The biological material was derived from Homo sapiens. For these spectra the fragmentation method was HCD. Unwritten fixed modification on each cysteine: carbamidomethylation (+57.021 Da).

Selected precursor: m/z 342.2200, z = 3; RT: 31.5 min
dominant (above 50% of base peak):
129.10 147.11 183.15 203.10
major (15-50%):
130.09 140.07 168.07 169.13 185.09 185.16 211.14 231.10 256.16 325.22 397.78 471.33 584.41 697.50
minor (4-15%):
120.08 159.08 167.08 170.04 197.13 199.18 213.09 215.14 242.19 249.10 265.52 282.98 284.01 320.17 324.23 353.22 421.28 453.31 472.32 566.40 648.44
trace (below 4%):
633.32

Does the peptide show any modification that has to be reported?
None to report.

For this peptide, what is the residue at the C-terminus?
K, lysine.

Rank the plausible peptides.
1. TEPIIKPVK - 90%

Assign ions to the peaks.
147.11 [y1], 471.33 [y4], 584.41 [y5], 697.50 [y6], 397.78 [y7++], 265.52 [y7+++], 231.10 [b2], 129.10 [y1-H2O], 130.09 [y1-NH3], 325.22 [y3-H2O], 213.09 [b2-H2O], 203.10 [a2], 324.23 [internal PII], 648.44 [internal PIIKPV]